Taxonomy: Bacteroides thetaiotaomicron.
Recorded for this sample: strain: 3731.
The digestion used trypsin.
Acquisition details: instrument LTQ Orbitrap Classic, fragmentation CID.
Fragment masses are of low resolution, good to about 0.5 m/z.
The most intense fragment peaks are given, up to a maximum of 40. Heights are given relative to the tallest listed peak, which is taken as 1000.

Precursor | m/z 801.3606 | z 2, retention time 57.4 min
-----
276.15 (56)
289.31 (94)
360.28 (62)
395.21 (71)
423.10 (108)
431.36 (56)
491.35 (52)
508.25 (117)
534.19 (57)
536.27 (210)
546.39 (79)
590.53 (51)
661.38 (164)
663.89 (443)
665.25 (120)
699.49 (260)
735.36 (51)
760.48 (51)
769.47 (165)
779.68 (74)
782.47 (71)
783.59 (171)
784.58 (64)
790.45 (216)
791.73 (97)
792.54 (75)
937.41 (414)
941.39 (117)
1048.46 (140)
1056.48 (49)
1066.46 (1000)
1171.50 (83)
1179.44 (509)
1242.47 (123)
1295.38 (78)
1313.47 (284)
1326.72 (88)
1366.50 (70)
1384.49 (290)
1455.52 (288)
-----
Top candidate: GFAFIEM[Oxidation]EDDAAAAK
Confidence: firm, 99%
Mods: oxidation on M7
Explained intensity: 87%
Cleavages seen: 13 of 14
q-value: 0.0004
Protein match: RNA-binding protein (BatF92_03340, A0A0P0FAI0)
Taxon: Bacteroides thetaiotaomicron
Neutral mass: 1600.707 Da
Stretches of unproven order: G1-F2
Fragment annotation:
276.15	b3
289.31	y3
360.28	y4
395.21	a4
423.10	b4
431.36	y5
508.25	a5
534.19	y10^2
536.27	b5
546.39	y6
590.53	y11^2
661.38	y7
663.89	y12^2
665.25	b6
699.49	y13^2
790.45	y8
937.41	y9
941.39	b8
1048.46	y10-H2O
1056.48	b9
1066.46	y10
1171.50	b10
1179.44	y11
1242.47	b11
1295.38	b12-H2O
1313.47	b12
1326.72	y12
1366.50	b13-H2O
1384.49	b13
1455.52	b14